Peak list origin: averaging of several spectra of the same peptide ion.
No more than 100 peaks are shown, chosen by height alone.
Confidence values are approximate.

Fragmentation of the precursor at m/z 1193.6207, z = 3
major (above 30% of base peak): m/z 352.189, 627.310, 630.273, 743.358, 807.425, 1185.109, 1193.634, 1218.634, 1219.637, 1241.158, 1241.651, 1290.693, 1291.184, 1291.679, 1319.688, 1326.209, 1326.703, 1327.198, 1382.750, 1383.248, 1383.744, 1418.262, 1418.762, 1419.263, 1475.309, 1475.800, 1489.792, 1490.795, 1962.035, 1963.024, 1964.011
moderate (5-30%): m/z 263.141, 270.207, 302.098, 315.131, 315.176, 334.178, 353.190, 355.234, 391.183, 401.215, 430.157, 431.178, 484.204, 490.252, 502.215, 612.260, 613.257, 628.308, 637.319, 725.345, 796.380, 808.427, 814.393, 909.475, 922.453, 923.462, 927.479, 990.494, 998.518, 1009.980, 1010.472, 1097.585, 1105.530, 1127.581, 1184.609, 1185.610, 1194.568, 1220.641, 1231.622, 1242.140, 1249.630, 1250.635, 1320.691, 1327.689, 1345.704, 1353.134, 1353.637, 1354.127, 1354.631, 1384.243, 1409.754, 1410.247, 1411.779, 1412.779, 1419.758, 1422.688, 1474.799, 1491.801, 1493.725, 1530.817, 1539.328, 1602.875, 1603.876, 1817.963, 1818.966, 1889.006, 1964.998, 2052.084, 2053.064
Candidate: SLDDAQIALAVIN(deam)TTYASQIGLTPAKDGIFVEDK, 99%
Calculated monoisotopic mass: 3577.8403 Da; Share of listed intensity explained: 37%; Source protein: D-methionine-binding lipoprotein MetQ (metQ, P28635); Residues: 190-223; Taxon: Escherichia coli
Identified fragments:
  302.098 DDA internal
  315.131 DAQ internal
  355.234 ALAV internal
  391.183 y3
  430.157 DDAQ internal
  431.178 b4
  484.204 b5-H2O
  490.252 y4
  502.215 b5
  612.260 b6-H2O
  613.257 b6-H2O iso1
  630.273 b6
  637.319 y5
  725.345 b7-H2O
  743.358 b7
  796.380 b8-H2O
  807.425 y7
  808.427 y7 iso1
  814.393 b8
  922.453 y8
  923.462 y8 iso1
  927.479 b9
  998.518 b10
  1097.585 b11
  1127.581 y21(2+)
  1193.634 precursor(3+)
  1218.634 y11
  1219.637 y11 iso1
  1220.641 y11 iso2
  1319.688 y12
  1320.691 y12 iso1
  1489.792 y14
  1490.795 y14 iso1
  1491.801 y14 iso2
  1530.817 y29-NH3(2+)
  1539.328 y29(2+)
  1602.875 y15
  1603.876 y15 iso1
  1817.963 y17
  1818.966 y17 iso1
  1889.006 y18
  2052.084 y19
  2053.064 y19 iso1

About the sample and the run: Biological source: Escherichia coli. Tandem mass spectra were obtained by HCD.